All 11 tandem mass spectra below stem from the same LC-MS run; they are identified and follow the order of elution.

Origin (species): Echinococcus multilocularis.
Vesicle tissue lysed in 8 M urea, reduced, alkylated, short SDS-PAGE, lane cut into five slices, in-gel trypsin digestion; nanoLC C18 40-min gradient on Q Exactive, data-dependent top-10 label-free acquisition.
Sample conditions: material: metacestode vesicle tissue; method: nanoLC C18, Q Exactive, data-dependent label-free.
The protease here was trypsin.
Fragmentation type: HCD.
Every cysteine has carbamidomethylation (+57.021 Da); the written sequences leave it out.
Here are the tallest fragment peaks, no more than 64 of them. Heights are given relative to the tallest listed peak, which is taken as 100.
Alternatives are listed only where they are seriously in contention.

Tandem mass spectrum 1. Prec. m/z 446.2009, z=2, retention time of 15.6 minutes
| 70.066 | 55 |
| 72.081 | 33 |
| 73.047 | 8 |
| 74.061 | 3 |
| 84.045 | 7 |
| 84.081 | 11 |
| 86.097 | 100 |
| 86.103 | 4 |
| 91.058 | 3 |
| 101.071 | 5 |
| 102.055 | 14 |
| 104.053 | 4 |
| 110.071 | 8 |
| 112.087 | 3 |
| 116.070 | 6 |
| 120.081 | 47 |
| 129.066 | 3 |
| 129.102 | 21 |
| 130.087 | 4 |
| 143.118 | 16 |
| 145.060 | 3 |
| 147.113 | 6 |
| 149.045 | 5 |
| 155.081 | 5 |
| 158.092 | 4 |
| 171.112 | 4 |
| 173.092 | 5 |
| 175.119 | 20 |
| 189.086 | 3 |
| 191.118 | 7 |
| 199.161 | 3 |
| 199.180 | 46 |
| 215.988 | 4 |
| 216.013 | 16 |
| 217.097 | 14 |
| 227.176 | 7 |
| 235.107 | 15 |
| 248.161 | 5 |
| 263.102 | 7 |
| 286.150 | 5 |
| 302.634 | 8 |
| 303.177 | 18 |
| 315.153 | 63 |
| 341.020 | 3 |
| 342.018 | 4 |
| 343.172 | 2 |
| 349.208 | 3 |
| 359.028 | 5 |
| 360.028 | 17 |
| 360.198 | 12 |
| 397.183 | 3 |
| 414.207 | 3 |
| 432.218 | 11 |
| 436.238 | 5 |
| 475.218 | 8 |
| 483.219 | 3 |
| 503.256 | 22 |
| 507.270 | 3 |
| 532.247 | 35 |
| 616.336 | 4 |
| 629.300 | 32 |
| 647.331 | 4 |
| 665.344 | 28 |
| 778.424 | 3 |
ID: FDPGDNAR, probability 0.99
Peaks accounted for: Imm-P = 70.066 | Imm-R-NH3 = 112.087 | Imm-F = 120.081 | y1-NH3 = 158.092 | y1 = 175.119 | a2 = 235.107 | b2 = 263.102 | y6^2 = 315.153 | y3-NH3 = 343.172 | y3 = 360.198 | y5 = 532.247 | y6 = 629.300

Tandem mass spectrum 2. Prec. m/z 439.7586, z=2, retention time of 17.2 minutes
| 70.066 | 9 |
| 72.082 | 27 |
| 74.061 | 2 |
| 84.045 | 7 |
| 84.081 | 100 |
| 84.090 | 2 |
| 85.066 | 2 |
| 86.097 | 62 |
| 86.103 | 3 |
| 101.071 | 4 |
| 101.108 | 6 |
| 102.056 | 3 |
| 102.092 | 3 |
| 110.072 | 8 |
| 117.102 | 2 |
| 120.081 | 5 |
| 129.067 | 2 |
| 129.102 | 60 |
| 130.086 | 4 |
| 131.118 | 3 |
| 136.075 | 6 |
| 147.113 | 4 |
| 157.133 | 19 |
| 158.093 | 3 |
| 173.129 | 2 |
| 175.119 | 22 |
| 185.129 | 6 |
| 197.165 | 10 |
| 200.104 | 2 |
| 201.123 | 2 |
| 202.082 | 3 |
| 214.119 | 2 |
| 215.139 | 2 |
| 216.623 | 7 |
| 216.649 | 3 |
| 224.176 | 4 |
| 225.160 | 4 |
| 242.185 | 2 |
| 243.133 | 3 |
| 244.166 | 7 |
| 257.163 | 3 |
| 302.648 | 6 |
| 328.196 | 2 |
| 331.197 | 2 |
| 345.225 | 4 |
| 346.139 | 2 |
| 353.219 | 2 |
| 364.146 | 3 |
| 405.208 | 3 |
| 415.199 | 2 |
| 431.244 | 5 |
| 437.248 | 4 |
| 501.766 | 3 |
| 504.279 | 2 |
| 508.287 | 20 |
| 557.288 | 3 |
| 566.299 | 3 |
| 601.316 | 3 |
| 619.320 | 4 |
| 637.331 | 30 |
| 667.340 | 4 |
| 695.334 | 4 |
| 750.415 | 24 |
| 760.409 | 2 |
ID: KLEYAVR, probability 0.99
Peaks accounted for: Imm-V = 72.082 | Imm-E-H2O = 84.045 | Imm-K-NH3 = 84.081 | Imm-L/I = 86.097 | a1 = 101.108 | Imm-E = 102.056 | Imm-Y = 136.075 | y1-NH3 = 158.093 | y1 = 175.119 | LE-CO internal = 215.139 | b2-H2O = 224.176 | b2-NH3 = 225.160 | b2 = 242.185 | LE internal = 243.133 | y2-NH3 = 257.163 | y3-NH3 = 328.196 | y3 = 345.225 | b3-H2O = 353.219 | precursor-NH3^2 = 431.244 | y4 = 508.287 | y5-H2O = 619.320 | y5 = 637.331 | y6 = 750.415

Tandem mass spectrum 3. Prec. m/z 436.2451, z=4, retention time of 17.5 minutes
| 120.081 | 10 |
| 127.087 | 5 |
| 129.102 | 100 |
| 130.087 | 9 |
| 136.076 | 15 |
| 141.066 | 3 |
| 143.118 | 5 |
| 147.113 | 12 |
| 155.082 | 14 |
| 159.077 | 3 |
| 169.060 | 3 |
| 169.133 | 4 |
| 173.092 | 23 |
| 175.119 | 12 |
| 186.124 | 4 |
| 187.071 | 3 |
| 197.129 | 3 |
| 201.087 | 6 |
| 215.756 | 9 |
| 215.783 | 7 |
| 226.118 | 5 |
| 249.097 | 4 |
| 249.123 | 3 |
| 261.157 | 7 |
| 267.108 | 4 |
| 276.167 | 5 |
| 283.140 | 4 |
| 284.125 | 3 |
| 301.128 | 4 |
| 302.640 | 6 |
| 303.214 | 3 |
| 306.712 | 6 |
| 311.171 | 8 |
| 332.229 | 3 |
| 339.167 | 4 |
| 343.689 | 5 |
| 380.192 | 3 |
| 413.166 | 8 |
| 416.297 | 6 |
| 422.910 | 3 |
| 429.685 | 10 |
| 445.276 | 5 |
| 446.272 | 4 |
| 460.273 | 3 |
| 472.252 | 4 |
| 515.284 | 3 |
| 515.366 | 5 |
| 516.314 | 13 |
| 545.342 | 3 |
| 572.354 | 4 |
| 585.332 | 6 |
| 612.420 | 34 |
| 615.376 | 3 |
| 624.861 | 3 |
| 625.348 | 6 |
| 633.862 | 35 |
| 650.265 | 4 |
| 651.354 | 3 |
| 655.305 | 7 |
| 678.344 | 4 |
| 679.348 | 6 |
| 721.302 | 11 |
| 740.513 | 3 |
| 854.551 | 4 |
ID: AEFKPGEENKPVLKR, probability 0.99
Peaks accounted for: Imm-F = 120.081 | a2 = 173.092 | y1 = 175.119 | b2 = 201.087 | PGE internal = 284.125 | y2 = 303.214 | y5^2 = 306.712 | PGEE internal = 413.166 | y3 = 416.297 | y11^3 = 422.910 | y4 = 515.366 | y10^2 = 585.332 | y5 = 612.420 | y11-H2O^2 = 624.861 | y11-NH3^2 = 625.348 | y11^2 = 633.862 | PGEENK internal = 655.305 | y6 = 740.513 | y7 = 854.551

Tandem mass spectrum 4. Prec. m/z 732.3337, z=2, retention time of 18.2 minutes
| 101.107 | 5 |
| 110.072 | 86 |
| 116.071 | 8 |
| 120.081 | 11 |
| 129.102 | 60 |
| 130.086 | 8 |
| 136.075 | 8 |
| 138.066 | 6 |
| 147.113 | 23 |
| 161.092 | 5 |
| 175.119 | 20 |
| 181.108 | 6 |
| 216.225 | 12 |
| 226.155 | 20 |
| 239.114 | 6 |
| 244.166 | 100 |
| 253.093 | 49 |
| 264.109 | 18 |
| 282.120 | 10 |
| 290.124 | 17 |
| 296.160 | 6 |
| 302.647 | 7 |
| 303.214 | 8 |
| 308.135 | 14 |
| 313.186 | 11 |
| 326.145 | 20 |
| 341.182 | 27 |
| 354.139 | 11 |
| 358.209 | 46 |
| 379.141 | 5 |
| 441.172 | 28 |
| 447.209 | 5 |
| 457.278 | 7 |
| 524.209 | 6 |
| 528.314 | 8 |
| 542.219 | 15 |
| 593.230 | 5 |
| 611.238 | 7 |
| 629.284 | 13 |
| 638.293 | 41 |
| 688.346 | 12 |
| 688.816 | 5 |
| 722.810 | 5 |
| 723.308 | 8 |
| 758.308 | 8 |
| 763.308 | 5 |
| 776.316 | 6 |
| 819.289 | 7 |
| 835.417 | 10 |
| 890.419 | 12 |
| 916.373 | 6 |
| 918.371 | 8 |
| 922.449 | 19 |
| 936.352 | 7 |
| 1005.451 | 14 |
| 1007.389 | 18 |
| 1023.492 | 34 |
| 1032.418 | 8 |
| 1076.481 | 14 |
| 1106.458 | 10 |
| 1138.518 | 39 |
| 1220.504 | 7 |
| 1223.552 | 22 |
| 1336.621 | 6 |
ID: STHDTSFCAVNPK, probability 0.99
Peaks accounted for: Imm-K = 101.107 | Imm-H = 110.072 | Imm-F = 120.081 | y1-H2O = 129.102 | y1-NH3 = 130.086 | y1 = 147.113 | a2 = 161.092 | y2-H2O = 226.155 | TH internal = 239.114 | y2 = 244.166 | HD internal = 253.093 | b3-H2O = 308.135 | b3 = 326.145 | y3-NH3 = 341.182 | THD internal = 354.139 | y3 = 358.209 | FCA internal = 379.141 | b4 = 441.172 | y4 = 457.278 | b5-H2O = 524.209 | y5 = 528.314 | b5 = 542.219 | b6-H2O = 611.238 | y11-H2O^2 = 629.284 | y11^2 = 638.293 | y6 = 688.346 | y12^2 = 688.816 | b7-H2O = 758.308 | b7 = 776.316 | y7 = 835.417 | y8 = 922.449 | b8 = 936.352 | b9 = 1007.389 | y9 = 1023.492 | b10 = 1106.458 | y10 = 1138.518 | b11 = 1220.504

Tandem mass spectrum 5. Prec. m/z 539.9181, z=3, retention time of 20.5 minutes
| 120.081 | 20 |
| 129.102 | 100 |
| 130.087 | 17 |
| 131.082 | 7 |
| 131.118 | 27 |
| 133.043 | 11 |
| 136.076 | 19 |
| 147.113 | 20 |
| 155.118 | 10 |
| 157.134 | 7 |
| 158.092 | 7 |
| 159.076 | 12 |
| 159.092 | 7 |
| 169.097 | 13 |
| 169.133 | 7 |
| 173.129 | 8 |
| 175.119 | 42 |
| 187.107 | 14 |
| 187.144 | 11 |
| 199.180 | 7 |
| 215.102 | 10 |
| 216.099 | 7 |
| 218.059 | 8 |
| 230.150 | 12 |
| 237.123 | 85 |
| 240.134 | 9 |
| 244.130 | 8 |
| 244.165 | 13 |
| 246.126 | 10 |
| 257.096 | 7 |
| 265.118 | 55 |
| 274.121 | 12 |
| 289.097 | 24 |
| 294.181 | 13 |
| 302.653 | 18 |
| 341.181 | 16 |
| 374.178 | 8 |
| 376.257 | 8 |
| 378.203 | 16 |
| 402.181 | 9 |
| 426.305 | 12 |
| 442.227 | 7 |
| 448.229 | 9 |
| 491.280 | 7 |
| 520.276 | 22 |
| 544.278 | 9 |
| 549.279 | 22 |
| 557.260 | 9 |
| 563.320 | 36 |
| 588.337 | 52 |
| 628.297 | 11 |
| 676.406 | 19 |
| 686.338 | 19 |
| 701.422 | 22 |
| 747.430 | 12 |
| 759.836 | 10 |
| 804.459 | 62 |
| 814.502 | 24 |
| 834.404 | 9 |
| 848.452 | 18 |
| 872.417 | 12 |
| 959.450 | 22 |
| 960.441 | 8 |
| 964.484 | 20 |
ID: VDNSDKSWHTSWR, probability 0.99
Peaks accounted for: y1-NH3 = 158.092 | Imm-W = 159.092 | y1 = 175.119 | a2 = 187.107 | b2 = 215.102 | y3 = 448.229 | y8^2 = 544.278 | y4 = 549.279 | y5 = 686.338 | y12^2 = 759.836 | y6 = 872.417 | y7 = 959.450
Probable second peptide in the scan: TYLLPDKTK, 2+, precursor 539.81. Ions: y1 = 147.113 | b2 = 265.118 | y3 = 376.257 | b3 = 378.203 | y4 = 491.280 | b5 = 588.337 | y6 = 701.422 | y7 = 814.502

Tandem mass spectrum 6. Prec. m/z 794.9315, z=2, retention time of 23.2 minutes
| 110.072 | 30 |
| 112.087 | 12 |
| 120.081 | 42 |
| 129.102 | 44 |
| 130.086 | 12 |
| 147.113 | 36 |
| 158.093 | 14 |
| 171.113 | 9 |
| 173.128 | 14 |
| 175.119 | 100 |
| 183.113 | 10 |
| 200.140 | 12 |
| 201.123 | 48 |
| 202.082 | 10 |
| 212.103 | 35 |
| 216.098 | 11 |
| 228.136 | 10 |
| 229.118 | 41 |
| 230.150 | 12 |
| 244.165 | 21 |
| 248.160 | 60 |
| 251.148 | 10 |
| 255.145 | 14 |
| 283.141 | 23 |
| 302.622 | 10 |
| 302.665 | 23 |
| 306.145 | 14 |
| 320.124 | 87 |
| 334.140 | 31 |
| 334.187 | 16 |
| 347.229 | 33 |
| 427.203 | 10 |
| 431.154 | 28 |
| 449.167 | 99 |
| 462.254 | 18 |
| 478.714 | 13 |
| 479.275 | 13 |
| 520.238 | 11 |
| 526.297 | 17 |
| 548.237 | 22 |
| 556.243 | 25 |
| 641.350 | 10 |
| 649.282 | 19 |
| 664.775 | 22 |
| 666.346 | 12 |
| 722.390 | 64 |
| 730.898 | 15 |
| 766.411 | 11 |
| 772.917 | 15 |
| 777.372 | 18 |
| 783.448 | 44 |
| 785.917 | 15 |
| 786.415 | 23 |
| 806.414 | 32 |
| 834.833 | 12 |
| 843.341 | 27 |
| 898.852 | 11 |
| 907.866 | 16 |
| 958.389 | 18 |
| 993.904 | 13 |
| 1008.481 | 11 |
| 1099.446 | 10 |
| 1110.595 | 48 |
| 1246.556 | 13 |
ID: GAPPRPTEPGLNNLR, probability 0.90
Peaks accounted for: Imm-R-NH3 = 112.087 | y1-NH3 = 158.093 | y1 = 175.119 | b5-NH3 = 462.254 | b5 = 479.275 | y13-NH3^2 = 722.390 | y13^2 = 730.898 | y14^2 = 766.411 | y7 = 783.448 | precursor-H2O^2 = 785.917 | precursor-NH3^2 = 786.415 | b8 = 806.414 | y10 = 1110.595

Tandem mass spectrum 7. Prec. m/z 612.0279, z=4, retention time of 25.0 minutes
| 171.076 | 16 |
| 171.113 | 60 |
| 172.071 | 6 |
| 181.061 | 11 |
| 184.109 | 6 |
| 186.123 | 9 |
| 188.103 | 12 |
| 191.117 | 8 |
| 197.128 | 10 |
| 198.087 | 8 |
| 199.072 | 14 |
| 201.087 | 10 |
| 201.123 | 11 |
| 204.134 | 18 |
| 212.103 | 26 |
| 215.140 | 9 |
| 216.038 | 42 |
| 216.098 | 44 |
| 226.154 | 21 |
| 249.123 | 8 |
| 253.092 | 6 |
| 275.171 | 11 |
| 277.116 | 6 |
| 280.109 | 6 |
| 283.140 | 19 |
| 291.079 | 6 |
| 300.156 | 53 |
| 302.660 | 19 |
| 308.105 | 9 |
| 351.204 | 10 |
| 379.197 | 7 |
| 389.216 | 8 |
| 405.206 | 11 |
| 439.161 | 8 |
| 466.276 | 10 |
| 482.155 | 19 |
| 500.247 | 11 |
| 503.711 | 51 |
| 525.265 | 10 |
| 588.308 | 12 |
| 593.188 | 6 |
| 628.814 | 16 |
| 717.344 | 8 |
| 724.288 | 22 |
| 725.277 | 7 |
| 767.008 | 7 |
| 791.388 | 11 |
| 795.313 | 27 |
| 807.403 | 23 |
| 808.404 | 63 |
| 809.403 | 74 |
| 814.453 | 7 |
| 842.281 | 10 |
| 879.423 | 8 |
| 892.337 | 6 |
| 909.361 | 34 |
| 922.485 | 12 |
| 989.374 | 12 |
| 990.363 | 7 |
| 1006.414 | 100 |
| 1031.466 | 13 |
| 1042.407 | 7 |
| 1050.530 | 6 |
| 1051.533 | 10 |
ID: FCGWHDADLSPKGEQEAQNAGK, probability 0.90
Peaks accounted for: y2-H2O = 186.123 | y2 = 204.134 | y3 = 275.171 | a2 = 280.109 | b2 = 308.105 | y4 = 389.216 | y5-NH3 = 500.247 | y6 = 588.308 | y12^2 = 628.814 | y7 = 717.344 | b21^3 = 767.008 | y17^2 = 879.423 | b8 = 989.374 | y10 = 1031.466

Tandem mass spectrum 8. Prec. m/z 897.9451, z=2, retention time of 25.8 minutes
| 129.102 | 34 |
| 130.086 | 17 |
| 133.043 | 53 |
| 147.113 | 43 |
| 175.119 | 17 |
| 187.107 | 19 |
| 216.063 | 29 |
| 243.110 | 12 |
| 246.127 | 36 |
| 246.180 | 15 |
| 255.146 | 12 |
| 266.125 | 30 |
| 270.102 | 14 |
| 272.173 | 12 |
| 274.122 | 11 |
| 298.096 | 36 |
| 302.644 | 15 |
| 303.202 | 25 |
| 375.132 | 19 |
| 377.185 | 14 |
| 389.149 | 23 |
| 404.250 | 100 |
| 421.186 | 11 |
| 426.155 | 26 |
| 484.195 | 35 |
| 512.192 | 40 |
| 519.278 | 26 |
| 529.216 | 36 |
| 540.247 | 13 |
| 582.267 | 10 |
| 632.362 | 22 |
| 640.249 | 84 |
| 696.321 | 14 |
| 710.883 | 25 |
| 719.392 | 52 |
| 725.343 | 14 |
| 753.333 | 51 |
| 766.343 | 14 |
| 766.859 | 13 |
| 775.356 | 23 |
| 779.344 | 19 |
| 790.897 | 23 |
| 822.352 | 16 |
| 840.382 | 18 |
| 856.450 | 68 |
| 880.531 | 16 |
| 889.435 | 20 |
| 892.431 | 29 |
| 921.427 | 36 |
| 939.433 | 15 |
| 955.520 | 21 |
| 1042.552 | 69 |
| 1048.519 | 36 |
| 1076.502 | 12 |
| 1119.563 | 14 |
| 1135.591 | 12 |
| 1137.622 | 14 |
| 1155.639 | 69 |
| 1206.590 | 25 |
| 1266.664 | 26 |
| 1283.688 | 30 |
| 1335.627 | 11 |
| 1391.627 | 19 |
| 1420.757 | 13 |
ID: DVCHQLSVHSLDTGVK, probability 0.99
Peaks accounted for: y1-H2O = 129.102 | y1-NH3 = 130.086 | Imm-C(cam) = 133.043 | y1 = 147.113 | a2 = 187.107 | y2 = 246.180 | HQ internal = 266.125 | CH-CO internal = 270.102 | CH internal = 298.096 | y3 = 303.202 | b3 = 375.132 | y4 = 404.250 | CHQ internal = 426.155 | a4 = 484.195 | b4 = 512.192 | y5 = 519.278 | b10^2 = 582.267 | y6 = 632.362 | b5 = 640.249 | b12^2 = 696.321 | y13^2 = 710.883 | y7 = 719.392 | a6 = 725.343 | b6 = 753.333 | b14-H2O^2 = 766.343 | b14^2 = 775.356 | y14^2 = 790.897 | b7-H2O = 822.352 | y8 = 856.450 | precursor-NH3^2 = 889.435 | b8-H2O = 921.427 | b8 = 939.433 | y9 = 955.520 | y10 = 1042.552 | b9 = 1076.502 | y11-H2O = 1137.622 | y11 = 1155.639 | y12-NH3 = 1266.664 | y12 = 1283.688 | b12 = 1391.627 | y13 = 1420.757

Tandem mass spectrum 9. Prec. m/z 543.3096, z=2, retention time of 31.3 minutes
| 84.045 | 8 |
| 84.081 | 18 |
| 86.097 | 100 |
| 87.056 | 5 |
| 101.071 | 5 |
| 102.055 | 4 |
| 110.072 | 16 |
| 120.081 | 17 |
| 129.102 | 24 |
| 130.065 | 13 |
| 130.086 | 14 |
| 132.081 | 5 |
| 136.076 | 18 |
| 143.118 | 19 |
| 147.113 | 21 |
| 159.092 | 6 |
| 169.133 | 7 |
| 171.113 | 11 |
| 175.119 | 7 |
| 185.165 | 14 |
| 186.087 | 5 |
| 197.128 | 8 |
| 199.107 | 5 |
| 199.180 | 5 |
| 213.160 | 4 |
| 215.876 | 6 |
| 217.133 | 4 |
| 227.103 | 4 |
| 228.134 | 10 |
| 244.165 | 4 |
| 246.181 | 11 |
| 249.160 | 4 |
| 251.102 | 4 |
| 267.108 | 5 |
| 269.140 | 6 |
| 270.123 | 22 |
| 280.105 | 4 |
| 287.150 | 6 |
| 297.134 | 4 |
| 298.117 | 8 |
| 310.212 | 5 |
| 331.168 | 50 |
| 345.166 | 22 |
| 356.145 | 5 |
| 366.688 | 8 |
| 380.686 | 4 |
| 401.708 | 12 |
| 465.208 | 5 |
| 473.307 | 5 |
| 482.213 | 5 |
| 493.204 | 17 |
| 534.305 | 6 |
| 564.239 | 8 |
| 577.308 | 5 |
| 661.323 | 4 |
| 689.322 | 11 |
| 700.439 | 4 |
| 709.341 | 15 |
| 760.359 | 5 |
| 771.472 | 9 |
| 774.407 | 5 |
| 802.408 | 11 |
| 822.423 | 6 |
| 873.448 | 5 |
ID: QWANLNIVK, probability 0.99
Peaks accounted for: Imm-Q-NH3 = 84.045 | Imm-K-NH3 = 84.081 | Imm-L/I = 86.097 | Imm-N = 87.056 | a1 = 101.071 | y1-H2O = 129.102 | y1-NH3 = 130.086 | y1 = 147.113 | Imm-W = 159.092 | y2 = 246.181 | a2 = 287.150 | b2-H2O = 297.134 | b2-NH3 = 298.117 | y4 = 473.307 | b4-H2O = 482.213 | precursor-H2O^2 = 534.305 | y6 = 700.439 | b6-H2O = 709.341 | y7 = 771.472 | b7-H2O = 822.423

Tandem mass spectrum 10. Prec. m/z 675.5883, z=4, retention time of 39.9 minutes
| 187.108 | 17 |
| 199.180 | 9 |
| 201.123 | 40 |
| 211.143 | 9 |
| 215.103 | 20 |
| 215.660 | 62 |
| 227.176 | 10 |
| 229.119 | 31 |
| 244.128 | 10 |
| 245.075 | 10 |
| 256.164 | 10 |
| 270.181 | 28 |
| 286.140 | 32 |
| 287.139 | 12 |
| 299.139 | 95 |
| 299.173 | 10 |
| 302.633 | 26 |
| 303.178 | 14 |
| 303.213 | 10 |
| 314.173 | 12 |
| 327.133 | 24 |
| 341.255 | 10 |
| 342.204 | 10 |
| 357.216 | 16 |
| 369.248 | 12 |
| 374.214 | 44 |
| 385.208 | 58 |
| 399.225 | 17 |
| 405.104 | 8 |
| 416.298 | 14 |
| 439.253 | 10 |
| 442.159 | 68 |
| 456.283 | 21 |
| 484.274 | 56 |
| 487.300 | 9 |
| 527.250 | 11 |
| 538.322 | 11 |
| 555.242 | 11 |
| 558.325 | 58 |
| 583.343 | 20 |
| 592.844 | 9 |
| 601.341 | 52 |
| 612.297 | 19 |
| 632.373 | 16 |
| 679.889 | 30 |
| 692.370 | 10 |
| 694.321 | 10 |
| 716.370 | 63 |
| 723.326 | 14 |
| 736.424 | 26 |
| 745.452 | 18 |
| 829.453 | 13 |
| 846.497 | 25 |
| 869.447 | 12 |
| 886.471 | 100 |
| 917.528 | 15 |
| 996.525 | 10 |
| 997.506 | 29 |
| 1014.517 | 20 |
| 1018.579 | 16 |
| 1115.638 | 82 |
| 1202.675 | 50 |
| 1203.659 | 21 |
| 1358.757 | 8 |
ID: VDLGVVPLGGTADECTTQGLDNLAQR, probability 0.90
Peaks accounted for: a2 = 187.108 | b2 = 215.103 | GVV internal = 256.164 | LGV internal = 270.181 | DLG internal = 286.140 | QGL internal = 299.173 | y2 = 303.178 | a4 = 357.216 | LGVV internal = 369.248 | y3 = 374.214 | b4 = 385.208 | DEC internal = 405.104 | a5 = 456.283 | b5 = 484.274 | y4 = 487.300 | b6 = 583.343 | y5 = 601.341 | y6 = 716.370 | y7 = 829.453 | y8-NH3 = 869.447 | y8 = 886.471 | y9-H2O = 996.525 | y9-NH3 = 997.506
Probable second peptide in the scan: YYDILGVSPTATLSEIRK, 3+, precursor 676.04. Ions: y2 = 303.213 | b2 = 327.133 | y3 = 416.298 | b3 = 442.159 | b4 = 555.242 | y5 = 632.373 | y6 = 745.452 | y10 = 1115.638 | y11 = 1202.675 | y13 = 1358.757

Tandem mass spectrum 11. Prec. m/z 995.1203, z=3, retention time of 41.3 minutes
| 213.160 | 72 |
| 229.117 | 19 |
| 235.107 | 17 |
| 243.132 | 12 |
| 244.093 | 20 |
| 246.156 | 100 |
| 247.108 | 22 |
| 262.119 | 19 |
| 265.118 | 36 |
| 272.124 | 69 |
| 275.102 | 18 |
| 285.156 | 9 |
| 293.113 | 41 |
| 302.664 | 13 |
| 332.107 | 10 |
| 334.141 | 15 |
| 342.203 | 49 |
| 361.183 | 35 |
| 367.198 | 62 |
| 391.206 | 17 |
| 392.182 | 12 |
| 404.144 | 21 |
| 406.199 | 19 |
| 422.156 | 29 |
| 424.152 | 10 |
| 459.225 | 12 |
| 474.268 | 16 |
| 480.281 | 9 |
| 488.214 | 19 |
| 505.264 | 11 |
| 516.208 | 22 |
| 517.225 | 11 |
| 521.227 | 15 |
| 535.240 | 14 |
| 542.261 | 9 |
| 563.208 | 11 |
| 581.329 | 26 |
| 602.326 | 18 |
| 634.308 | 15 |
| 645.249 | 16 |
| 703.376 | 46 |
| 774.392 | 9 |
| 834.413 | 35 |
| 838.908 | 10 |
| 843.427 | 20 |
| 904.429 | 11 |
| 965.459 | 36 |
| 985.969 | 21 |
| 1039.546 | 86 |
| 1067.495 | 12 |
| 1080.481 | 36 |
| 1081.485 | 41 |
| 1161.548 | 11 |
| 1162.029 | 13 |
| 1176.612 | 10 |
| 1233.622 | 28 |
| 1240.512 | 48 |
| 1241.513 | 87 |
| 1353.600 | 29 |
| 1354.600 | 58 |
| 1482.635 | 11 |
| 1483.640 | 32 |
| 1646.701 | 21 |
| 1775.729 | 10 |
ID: VGDFNESTYYMESNLGHPVFDTIYGK, probability 0.99
Peaks accounted for: b3 = 272.124 | NLG internal = 285.156 | y3 = 367.198 | GHPV internal = 391.206 | YME internal = 424.152 | PVFD internal = 459.225 | y4 = 480.281 | b5-NH3 = 516.208 | y5 = 581.329 | b6-NH3 = 645.249 | y14^2 = 774.392 | y15^2 = 838.908 | y7 = 843.427 | y16^2 = 904.429 | y17^2 = 985.969 | y9 = 1039.546 | y18^2 = 1067.495 | y20^2 = 1161.548 | y10 = 1176.612 | y11 = 1233.622
Probable second peptide in the scan: IVEYELCDMMTQIDAR, 2+, precursor 993.95. Ions: b2 = 213.160 | y2 = 246.156 | b3 = 342.203 | y3 = 361.183 | y4 = 474.268 | b4 = 505.264 | y5 = 602.326 | b5 = 634.308 | y6 = 703.376 | y7 = 834.413 | y8 = 965.459 | y9 = 1080.481 | y10 = 1240.512 | y11 = 1353.600 | y12 = 1482.635